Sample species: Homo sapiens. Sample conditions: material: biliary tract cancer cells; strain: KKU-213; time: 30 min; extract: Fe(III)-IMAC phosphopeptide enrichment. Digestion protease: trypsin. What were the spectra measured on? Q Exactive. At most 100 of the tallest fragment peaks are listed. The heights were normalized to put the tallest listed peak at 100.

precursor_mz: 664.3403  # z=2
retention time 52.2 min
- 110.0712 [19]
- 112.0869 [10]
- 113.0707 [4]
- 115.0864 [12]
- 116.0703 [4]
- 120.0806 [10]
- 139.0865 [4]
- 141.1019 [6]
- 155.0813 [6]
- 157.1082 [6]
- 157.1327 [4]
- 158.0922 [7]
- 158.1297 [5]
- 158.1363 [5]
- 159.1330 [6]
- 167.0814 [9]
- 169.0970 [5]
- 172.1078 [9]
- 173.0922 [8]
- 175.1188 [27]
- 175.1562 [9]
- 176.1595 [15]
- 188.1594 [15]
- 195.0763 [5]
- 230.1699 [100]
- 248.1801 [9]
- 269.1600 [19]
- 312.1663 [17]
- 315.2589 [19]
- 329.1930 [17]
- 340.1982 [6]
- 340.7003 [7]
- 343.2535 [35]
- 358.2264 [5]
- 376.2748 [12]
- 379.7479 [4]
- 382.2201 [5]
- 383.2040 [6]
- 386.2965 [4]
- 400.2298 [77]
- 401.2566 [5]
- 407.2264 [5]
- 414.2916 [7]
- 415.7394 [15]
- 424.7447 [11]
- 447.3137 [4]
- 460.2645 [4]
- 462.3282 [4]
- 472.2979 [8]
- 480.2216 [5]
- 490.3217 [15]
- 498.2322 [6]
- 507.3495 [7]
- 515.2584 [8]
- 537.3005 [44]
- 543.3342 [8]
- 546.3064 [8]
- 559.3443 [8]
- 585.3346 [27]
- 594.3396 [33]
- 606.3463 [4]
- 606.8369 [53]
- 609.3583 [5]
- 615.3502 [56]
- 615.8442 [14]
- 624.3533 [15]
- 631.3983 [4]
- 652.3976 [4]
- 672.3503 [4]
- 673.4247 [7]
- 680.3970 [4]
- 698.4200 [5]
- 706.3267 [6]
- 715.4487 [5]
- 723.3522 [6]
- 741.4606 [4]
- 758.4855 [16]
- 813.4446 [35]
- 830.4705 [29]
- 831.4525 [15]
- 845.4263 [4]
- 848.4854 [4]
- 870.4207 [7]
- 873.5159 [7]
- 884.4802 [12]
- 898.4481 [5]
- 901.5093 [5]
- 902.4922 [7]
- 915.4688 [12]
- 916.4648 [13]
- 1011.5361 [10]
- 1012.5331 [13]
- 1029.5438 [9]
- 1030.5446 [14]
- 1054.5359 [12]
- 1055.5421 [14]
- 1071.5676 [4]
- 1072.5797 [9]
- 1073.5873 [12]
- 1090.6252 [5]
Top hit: [+229.1629]-LFS[+79.9663]RDAPGR - 0.99
Modified residues: a TMT 6/10/11-plex tag on the N-terminus and phosphorylation on S3
Error: +0.9 ppm
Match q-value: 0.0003
Protein: Myelin basic protein (MBP, P02686)
Protein's organism: Homo sapiens
Neutral mass: 1326.666 Da
Identified fragments: 230.1699 cleaved tag, 400.2298 y(4), 615.3502 p-H3PO4++, 343.2535 b(1), 830.4705 b(5)-H3PO4, 175.1188 y(1), 315.2589 a(1), 312.1663 y(3)-NH3, 329.1930 y(3), 490.3217 b(2), 415.7394 b(5)-H3PO4++, 112.0869 imm(R-NH3), 120.0806 imm(F), 559.3443 b(3)-H3PO4, 515.2584 y(5), 158.0922 y(1)-NH3, 157.1082 y(1)-H2O, 383.2040 y(4)-NH3, 498.2322 y(5)-NH3, 901.5093 b(6)-H3PO4, 382.2201 y(4)-H2O, 715.4487 b(4)-H3PO4, 358.2264 b(4)-H3PO4++, 462.3282 a(2)